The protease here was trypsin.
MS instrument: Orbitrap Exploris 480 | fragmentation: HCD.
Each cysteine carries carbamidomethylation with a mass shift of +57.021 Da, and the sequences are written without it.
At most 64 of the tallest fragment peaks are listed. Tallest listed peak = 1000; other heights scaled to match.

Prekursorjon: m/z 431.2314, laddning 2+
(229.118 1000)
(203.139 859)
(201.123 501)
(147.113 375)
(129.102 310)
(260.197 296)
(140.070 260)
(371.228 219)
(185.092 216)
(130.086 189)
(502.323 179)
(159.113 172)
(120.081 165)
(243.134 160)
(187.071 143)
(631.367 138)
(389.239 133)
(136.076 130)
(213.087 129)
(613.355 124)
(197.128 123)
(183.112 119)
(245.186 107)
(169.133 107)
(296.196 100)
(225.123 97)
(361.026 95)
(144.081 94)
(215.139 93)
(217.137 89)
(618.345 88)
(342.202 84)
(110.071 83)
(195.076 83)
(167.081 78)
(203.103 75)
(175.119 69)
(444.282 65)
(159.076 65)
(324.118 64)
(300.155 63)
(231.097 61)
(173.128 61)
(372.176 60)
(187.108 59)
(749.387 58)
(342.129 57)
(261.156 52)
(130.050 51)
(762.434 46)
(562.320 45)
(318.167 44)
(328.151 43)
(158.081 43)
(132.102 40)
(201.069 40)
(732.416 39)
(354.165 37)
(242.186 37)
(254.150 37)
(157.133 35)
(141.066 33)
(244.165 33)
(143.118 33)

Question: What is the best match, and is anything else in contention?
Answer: ETELELK (very strong)

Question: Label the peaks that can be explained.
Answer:
- 147.113: y1+
- 260.197: y2+
- 389.239: y3+
- 502.323: y4+
- 631.367: y5+
- 732.416: y6+
- 231.097: b2+
- 129.102: y1-H2O+
- 130.086: y1-NH3+
- 242.186: y2-H2O+
- 371.228: y3-H2O+
- 613.355: y5-H2O+
- 213.087: b2-H2O+
- 342.129: b3-H2O+
- 203.103: a2+
- 354.165: int(ELE-H2O)
- 372.176: int(ELE)

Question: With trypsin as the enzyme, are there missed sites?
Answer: No missed sites.

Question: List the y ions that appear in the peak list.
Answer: y1, y2, y3, y4, y5 and y6.

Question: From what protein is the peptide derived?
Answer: Septin-8 (SEPTIN8, Q0VCP4), residues 354 to 360.